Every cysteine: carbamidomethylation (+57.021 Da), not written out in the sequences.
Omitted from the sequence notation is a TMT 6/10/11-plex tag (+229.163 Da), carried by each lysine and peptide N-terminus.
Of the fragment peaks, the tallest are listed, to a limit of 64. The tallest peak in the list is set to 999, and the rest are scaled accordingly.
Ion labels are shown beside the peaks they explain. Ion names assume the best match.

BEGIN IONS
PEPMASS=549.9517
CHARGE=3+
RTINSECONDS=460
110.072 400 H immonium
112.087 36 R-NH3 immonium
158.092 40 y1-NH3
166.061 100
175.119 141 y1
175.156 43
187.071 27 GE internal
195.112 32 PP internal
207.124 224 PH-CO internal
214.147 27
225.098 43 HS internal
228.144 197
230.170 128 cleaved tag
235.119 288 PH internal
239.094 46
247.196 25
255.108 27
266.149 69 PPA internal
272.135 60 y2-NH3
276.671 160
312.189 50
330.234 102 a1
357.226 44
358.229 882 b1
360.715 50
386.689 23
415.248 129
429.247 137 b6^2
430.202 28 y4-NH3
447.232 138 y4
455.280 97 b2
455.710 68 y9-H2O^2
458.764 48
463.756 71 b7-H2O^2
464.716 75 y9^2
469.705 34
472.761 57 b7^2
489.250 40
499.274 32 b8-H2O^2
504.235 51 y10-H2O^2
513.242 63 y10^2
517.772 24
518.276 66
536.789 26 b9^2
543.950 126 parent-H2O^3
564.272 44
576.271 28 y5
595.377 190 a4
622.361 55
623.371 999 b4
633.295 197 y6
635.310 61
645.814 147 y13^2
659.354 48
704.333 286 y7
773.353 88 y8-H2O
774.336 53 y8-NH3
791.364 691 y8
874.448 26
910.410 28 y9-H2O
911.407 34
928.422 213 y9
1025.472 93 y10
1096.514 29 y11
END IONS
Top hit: QPPAPHSAGEGTNR 0.99
Formula: C66[13C]4H111N22[15N]O23
Theoretical neutral mass: 1646.8328 Da
Explained intensity: 82%
Species: Gallus gallus

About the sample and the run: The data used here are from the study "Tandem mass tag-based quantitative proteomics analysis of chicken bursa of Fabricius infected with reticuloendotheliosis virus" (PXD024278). The sample was taken from Gallus gallus. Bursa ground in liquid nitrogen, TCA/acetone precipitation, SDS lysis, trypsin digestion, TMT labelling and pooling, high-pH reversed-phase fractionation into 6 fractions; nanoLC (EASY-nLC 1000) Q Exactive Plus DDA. Sample conditions: strain: specific-pathogen-free chicken; material: bursa of Fabricius; fraction: 8. The sample was digested using trypsin. Precursors were fragmented using HCD; instrument: Q Exactive Plus.